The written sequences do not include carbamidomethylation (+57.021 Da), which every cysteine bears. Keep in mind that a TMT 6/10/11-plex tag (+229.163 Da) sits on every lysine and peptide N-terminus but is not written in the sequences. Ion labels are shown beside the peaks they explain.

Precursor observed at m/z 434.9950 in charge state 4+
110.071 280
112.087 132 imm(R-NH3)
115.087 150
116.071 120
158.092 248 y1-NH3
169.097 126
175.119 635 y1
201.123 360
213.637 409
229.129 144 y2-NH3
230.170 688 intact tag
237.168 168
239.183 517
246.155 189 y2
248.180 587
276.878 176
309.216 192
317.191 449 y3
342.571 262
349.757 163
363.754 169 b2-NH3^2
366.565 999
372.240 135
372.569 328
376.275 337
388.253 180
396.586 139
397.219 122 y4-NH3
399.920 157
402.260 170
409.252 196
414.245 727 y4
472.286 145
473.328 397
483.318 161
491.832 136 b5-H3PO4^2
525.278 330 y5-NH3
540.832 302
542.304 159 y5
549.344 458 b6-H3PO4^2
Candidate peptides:
- RKLS(ph)GDQPAAR | 99%
Elemental formula: C65[13C]8H128N21[15N]2O23P
Precursor error: +0.5 ppm
Intensity explained: 39%
Bonds covered: 5 of 10
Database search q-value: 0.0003
Measured neutral mass: 1735.951 Da
Order not shown by the fragments: R1-D6

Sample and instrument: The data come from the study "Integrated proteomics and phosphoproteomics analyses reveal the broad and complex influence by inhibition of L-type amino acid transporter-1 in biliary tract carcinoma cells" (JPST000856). Sample origin: Homo sapiens. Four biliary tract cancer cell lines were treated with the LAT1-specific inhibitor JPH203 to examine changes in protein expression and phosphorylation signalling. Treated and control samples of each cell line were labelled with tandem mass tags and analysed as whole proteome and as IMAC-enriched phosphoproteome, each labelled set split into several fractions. Digestion enzyme: trypsin. Note that the instrument was Q Exactive.